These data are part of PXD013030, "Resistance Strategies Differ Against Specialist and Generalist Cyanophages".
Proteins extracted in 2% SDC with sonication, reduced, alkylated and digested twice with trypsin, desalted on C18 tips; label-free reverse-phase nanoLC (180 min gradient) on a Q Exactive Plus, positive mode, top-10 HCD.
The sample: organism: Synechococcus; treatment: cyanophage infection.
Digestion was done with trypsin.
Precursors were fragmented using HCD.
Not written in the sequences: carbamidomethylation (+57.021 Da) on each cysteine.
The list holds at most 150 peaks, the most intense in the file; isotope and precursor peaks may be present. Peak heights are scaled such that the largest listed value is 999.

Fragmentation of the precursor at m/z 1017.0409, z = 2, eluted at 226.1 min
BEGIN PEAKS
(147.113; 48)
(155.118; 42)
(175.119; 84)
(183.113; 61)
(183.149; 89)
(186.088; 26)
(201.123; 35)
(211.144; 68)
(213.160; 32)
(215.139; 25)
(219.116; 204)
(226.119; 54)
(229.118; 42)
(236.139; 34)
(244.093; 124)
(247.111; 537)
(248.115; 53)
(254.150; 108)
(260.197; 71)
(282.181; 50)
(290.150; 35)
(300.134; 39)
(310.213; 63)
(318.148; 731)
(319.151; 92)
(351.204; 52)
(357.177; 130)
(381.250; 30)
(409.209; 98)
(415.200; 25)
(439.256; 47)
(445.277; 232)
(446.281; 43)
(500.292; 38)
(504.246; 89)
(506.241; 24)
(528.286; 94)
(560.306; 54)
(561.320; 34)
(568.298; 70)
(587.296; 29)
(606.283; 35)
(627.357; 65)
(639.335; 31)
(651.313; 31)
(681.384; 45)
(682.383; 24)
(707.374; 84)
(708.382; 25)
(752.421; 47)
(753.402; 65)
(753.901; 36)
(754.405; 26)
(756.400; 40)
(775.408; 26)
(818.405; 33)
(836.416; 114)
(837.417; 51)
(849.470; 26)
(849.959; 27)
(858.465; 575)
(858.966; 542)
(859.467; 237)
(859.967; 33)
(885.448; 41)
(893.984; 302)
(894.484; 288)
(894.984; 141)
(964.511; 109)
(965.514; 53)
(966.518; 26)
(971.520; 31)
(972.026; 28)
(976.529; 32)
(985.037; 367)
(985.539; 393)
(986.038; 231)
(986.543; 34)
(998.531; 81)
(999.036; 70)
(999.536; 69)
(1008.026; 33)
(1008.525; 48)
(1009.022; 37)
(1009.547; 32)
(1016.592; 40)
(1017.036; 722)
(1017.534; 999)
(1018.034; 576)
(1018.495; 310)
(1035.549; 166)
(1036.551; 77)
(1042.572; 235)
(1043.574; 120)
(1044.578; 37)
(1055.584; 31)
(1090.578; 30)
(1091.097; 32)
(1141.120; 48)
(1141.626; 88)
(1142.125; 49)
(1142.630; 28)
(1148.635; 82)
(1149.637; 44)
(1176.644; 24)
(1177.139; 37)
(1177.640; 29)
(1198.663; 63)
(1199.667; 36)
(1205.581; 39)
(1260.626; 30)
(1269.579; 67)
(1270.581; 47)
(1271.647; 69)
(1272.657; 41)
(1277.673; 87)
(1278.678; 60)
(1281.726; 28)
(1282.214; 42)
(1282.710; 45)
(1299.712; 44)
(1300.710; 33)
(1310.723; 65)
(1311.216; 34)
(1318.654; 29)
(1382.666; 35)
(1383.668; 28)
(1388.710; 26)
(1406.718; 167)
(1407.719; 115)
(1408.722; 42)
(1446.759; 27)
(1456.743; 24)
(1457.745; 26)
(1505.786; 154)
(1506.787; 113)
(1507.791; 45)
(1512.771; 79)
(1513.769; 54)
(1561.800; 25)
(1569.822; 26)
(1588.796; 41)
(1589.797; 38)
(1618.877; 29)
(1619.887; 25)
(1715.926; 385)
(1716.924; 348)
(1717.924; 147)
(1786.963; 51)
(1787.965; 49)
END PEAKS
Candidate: M(ox)VAPIVEEIAKEFDGQIK
Confidence in the match: high, 99%
Formula: C91H149N21O29S | Calculated mass: 2032.0551 Da | Error: +6.0 ppm | Share of listed intensity explained: 78%
Interpreted peaks:
* 1017.534 = prec 2+ M+1
* 318.148 = b3
* 1017.036 = prec 2+
* 1018.034 = prec 2+ M+2
* 858.465 = y15 2+
* 858.966 = y15 2+ M+1
* 247.111 = b2
* 985.539 = prec-CH4SO 2+ M+1
* 1715.926 = y15
* 985.037 = prec-CH4SO 2+
* 1716.924 = y15 M+1
* 893.984 = y16 2+
* 894.484 = y16 2+ M+1
* 859.467 = y15 2+ M+2
* 445.277 = y4
* 986.038 = prec-CH4SO 2+ M+2
* 219.116 = a2
* 1406.718 = y12
* 1035.549 = y9
* 1505.786 = y13
* 1717.924 = y15 M+2
* 894.984 = y16 2+ M+2
* 1407.719 = y12 M+1
* 836.416 = y7
* 1506.787 = y13 M+1
* 964.511 = y8
* 254.150 = b3-CH4SO
* 528.286 = b5
* 319.151 = b3 M+1
* 183.149 = internal PI-CO
* 1277.673 = y11
* 707.374 = y6
* 1148.635 = y10
* 998.531 = b9
* 1036.551 = y9 M+1
* 260.197 = y2
* 568.298 = internal PIVEE
* 999.536 = b9 M+1
* 211.144 = internal PI
* 627.357 = b6
* 753.402 = y13 2+
* 310.213 = internal PIV
* 183.113 = b2-CH4SO
* 1278.678 = y11 M+1
* 560.306 = y5
* 965.514 = y8 M+1
* 248.115 = b2 M+1
* 351.204 = b4-CH4SO
* 1786.963 = y16
* 837.417 = y7 M+1
* 282.181 = internal API
* 1787.965 = y16 M+1
* 1008.525 = prec-NH3 2+
* 147.113 = y1
* 439.256 = internal PIVE
* 1507.791 = y13 M+2
* 681.384 = internal PIVEEI
* 1149.637 = y10 M+1
* 446.281 = y4 M+1
* 1408.722 = y12 M+2
* 229.118 = internal VE
* 1588.796 = b14
* 885.448 = b8
* 756.400 = b7
* 500.292 = a5
* 1589.797 = b14 M+1
* 1009.022 = prec-NH3 2+ M+1
* 753.901 = y13 2+ M+1
* 201.123 = internal VE-CO
* 986.543 = prec-CH4SO 2+ M+3
* 859.967 = y15 2+ M+3
* 1008.026 = prec-H2O 2+
* 818.405 = y7-H2O
* 213.160 = internal IV
* 639.335 = y11 2+
* 381.250 = internal VAPI
* 1618.877 = y14
* 849.959 = y15-NH3 2+
* 186.088 = internal GQ
* 1388.710 = y12-H2O
* 754.405 = y13 2+ M+2
* 1457.745 = b13-NH3 M+1
* 966.518 = y8 M+2
* 1619.887 = y14 M+1
* 415.200 = b4
* 708.382 = y6 M+1
* 1456.743 = b13-NH3
* 682.383 = internal PIVEEI M+1